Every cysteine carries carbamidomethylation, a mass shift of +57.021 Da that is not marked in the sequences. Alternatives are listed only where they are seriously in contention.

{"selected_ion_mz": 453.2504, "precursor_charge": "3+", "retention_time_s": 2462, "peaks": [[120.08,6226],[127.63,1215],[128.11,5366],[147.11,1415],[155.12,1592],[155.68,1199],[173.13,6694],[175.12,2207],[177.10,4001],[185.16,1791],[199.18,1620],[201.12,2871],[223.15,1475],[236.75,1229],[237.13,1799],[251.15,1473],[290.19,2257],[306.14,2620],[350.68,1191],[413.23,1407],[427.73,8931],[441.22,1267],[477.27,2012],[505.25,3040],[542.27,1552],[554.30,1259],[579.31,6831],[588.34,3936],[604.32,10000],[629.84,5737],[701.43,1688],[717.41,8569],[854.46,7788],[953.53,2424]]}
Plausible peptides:
#1 VTGFVHIVQAMR (high)
Molecular formula: C61H100N18O15S
Calculated monoisotopic mass: 1356.7336 Da
Precursor mass error: -3.1 ppm
Matched intensity: 71%
From protein: Phospholipid/glycerol acyltransferase domain-containing protein (acl-9, Q23087)
Residues: 215-226
Stretches of unproven order: G3-F4, Q9-M11
Explained peaks:
y5: 604.32
y7^2+: 427.73
y6: 717.41
y7: 854.46
y10^2+: 579.31
a2: 173.13
immonium F: 120.08
y11^2+: 629.84
y4: 505.25
b2: 201.12
int TGF: 306.14
y8: 953.53
y1: 175.12
y8^2+: 477.27
int VH: 237.13
int HI-28: 223.15
int HI: 251.15
int GFVH: 441.22

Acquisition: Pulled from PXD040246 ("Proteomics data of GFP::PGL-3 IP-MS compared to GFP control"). Biological source: Caenorhabditis elegans. Sample details: material: embryos; treatment: heat stress (26 °C); extract: GFP-Trap immunoprecipitation. The digestion used trypsin. These are HCD spectra acquired on Orbitrap Exploris 480.